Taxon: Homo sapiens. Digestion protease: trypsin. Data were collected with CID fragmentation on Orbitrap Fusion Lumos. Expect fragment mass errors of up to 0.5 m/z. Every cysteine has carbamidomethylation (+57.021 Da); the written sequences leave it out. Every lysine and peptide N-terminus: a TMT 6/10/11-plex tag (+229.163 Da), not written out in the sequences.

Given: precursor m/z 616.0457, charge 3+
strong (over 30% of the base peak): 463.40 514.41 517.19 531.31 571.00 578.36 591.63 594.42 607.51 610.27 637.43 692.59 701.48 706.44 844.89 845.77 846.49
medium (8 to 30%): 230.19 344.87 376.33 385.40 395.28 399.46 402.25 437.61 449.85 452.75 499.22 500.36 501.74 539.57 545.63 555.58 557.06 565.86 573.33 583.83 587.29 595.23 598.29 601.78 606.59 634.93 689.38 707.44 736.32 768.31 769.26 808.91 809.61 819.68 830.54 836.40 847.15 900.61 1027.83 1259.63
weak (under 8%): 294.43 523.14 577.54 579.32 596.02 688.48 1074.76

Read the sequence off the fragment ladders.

The precursor ion (m/z 616.0457, charge 3+) has a neutral mass of 1845.115 Da.

Here is the y series, read from the C-terminus and starting from water plus a proton (19.018):
y1 376.33: +357.31 = K(+229.16)
y2 463.40: +87.07 = S
y3 578.36: +114.96 = D
y4 706.44: +128.08 = Q
y5 819.68: +113.24 = L/I
y 1259.63: +439.95 = residues not identified by this step
Beyond the last y ion, up to the whole peptide (MH+): 586.49 = K(+229.16) with the terminal +229.16

b-ion series, N-terminus onward, starting at 1.007 (a proton):
b1 587.29: +586.28 = K(+229.16) with the terminal +229.16
b 1027.83: +440.54 = residues not identified by this step

Putting the steps together: K[440.54 Da]LQDSK. This is not a full sequence. L is written for L/I.

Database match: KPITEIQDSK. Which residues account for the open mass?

The gap of 440.54 is PITE, calculated 440.227.
Total: 1845.118 Da calculated, 1845.115 Da from the precursor.

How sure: 99%
Assignments: {"692.59": "b8 2+", "514.41": "b5 2+", "571.00": "b6 2+", "610.27": "precursor-H2O 3+", "463.40": "y2", "706.44": "y4", "578.36": "y3", "587.29": "b1", "634.93": "b7 2+", "449.85": "b4 2+", "376.33": "y1", "1259.63": "y9", "707.44": "y4 iso1", "689.38": "y4-NH3", "819.68": "y5", "399.46": "b3 2+", "1027.83": "b5", "736.32": "b9 2+", "579.32": "y3 iso1", "294.43": "b1 2+", "688.48": "y4-H2O"}